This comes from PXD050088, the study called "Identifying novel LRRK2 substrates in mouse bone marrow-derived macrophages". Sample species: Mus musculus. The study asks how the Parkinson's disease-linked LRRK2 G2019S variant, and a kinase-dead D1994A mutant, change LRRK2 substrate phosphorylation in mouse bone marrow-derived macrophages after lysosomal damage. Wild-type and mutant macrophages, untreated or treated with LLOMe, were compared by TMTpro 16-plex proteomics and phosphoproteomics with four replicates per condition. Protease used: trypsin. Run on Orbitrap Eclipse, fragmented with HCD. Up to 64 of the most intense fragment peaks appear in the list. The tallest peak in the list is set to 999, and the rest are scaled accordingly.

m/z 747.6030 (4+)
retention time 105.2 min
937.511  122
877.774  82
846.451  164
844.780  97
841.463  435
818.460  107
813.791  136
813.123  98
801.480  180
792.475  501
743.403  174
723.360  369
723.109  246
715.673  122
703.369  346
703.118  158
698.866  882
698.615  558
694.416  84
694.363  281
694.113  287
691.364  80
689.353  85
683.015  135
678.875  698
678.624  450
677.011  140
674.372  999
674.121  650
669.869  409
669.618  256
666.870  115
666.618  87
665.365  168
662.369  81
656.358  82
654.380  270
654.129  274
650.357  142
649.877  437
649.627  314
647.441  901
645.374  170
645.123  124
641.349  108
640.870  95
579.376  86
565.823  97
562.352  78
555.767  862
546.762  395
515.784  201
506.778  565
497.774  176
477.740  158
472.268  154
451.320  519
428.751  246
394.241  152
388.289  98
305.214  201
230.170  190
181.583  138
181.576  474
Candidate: [TMTpro]-GSLS[Phospho]RS[Phospho]SS[Phospho]PVTELTARS[Phospho]PVK[TMTpro] (prob. 40%); else [TMTpro]-GSLS[Phospho]RS[Phospho]SS[Phospho]PVTELT[Phospho]ARSPVK[TMTpro] (prob. 5%); else [TMTpro]-GS[Phospho]LSRS[Phospho]SS[Phospho]PVTELTARS[Phospho]PVK[TMTpro] (prob. 5%)
Marked peaks for the first candidate: 647.441 (y(3)) | 451.320 (y(1)) | 792.475 (y(12)-H3PO4(2+)) | 841.463 (y(12)(2+)) | 723.360 (parent-H3PO4(4+) M+1) | 723.109 (parent-H3PO4(4+)) | 305.214 (cleaved tag) | 743.403 (y(10)(2+)) | 477.740 (b(6)-H3PO4(2+)) | 394.241 (b(5)-H3PO4(2+)) | 694.416 (y(10)-H3PO4(2+)) | 562.352 (b(3))